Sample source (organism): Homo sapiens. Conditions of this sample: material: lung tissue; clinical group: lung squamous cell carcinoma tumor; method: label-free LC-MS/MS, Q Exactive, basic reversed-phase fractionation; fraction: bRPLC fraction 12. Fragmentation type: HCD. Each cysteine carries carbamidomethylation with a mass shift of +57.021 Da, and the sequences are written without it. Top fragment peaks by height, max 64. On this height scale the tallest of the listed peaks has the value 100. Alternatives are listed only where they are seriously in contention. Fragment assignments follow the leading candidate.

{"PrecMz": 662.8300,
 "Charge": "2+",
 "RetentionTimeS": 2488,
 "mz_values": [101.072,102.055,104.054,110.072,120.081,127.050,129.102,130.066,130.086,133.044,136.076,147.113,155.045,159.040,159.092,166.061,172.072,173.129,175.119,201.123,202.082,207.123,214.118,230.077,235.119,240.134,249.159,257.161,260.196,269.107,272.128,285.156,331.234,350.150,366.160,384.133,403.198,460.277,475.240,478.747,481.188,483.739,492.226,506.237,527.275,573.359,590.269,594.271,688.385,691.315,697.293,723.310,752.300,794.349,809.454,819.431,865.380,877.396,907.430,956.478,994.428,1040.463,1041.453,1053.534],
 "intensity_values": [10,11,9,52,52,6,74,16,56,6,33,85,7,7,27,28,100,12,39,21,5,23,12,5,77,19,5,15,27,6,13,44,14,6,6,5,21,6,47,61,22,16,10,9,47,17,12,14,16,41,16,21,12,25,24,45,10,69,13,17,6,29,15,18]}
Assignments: imm. E (102.055), imm. M (104.054), imm. H (110.072), y1-18 (129.102), y1-17 (130.086), y1 (147.113), b1 (159.040), y2 (260.196), b2 (272.128), y3 (331.234), int(PHM) (366.160), int(HMD) (384.133), y4 (460.277), y8^2 (478.747), int(PHMD) (481.188), b4 (506.237), y9^2 (527.275), y5 (573.359), int(PHMDI) (594.271), y6 (688.385), int(PHMDIE) (723.310), b6 (752.300), y7 (819.431), b7 (865.380), y8 (956.478), b8 (994.428), y9 (1053.534)
Matches: {"[Carbamyl]-DIPHMDIEALK": "99%"}
Modifications: carbamylation on the N-terminus
Elemental formula: C57H93N15O19S
Error: -2.9 ppm
Cleavages seen: 10 of 10
Protein's organism: Homo sapiens
Stretches of unproven order: none